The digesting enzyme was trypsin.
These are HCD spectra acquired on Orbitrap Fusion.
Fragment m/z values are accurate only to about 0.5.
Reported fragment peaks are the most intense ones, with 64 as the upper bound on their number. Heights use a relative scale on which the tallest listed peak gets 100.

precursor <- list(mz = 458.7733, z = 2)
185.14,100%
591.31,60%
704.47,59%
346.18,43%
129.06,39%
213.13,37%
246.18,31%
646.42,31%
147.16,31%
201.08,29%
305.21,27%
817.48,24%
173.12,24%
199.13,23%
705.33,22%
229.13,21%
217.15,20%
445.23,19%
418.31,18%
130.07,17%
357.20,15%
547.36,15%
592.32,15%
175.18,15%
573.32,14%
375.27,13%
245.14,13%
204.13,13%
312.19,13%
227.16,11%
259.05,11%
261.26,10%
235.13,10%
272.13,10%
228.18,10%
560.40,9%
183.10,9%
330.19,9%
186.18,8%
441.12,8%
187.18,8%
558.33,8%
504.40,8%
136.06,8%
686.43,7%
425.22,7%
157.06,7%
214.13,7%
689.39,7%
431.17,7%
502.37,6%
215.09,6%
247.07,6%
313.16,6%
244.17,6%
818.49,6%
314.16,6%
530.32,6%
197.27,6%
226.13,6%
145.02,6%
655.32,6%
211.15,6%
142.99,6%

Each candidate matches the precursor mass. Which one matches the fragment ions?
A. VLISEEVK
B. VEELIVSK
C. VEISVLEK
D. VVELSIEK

A. Matches (b and y ions) = 8 for A, 3 for B, 4 for C and 4 for D.

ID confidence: 99%
Fragment annotation: 129.06 = y1-H2O, 147.16 = y1, 185.14 = a2, 213.13 = b2, 229.13 = y2-NH3, 246.18 = y2, 357.20 = y3-H2O, 375.27 = y3, 504.40 = y4, 573.32 = y5-H2O, 591.31 = y5, 592.32 = y5 isotope, 686.43 = y6-H2O, 704.47 = y6, 705.33 = y6 isotope, 817.48 = y7, 818.49 = y7 isotope